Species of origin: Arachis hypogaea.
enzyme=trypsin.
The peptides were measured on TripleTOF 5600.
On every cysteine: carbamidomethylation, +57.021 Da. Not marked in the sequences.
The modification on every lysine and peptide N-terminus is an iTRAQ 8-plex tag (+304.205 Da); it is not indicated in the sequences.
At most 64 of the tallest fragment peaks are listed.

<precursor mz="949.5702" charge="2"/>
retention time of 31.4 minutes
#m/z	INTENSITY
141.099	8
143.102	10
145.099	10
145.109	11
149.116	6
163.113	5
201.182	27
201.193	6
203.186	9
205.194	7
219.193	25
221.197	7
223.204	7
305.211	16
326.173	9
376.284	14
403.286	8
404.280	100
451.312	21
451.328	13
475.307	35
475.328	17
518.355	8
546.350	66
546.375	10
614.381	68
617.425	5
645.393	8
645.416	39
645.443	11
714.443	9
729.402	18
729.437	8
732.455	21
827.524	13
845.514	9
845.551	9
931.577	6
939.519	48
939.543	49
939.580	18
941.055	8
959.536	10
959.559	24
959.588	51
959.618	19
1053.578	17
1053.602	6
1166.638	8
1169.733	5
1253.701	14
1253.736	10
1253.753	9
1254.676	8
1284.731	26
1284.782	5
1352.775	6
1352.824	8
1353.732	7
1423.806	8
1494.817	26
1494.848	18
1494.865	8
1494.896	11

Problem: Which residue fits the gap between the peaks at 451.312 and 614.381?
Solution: Spacing 163.069 -> tyrosine (Y), residue mass 163.063.

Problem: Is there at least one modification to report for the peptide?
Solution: No, there is none to report.

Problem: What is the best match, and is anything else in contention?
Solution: VAAVSLNPIDYK
Conf.: almost certain, 99%
Could also be: none close

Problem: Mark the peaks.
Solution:
y1: 451.31
y2: 614.38
y3: 729.40
y5: 939.54
y6: 1053.58
y8: 1253.70
y9: 1352.78
y10: 1423.81
y11: 1494.85
b1: 404.28
b3: 546.35
b4: 645.42
b5: 732.46
b6: 845.55
b7: 959.59
b9: 1169.73
b10: 1284.73
b5-H2O: 714.44
b6-H2O: 827.52
a1: 376.28
a3: 518.36
a4: 617.43
prec-NH3(2+): 941.06
internal PID: 326.17
cleaved tag: 305.21

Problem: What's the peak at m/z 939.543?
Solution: m/z: 939.543 | Ion: y5 | Description: the last 5 residues (PIDYK), charge 1+

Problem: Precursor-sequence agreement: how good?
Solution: The m/z should be 949.5640 in theory, so the error is +6.5 ppm.

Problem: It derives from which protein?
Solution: Enoyl reductase (ER) domain-containing protein (Ahy_A06g029967, A0A445CUR8), residues 44 to 55; the same sequence is also encoded elsewhere (other genes: 1).

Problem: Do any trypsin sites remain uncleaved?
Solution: None.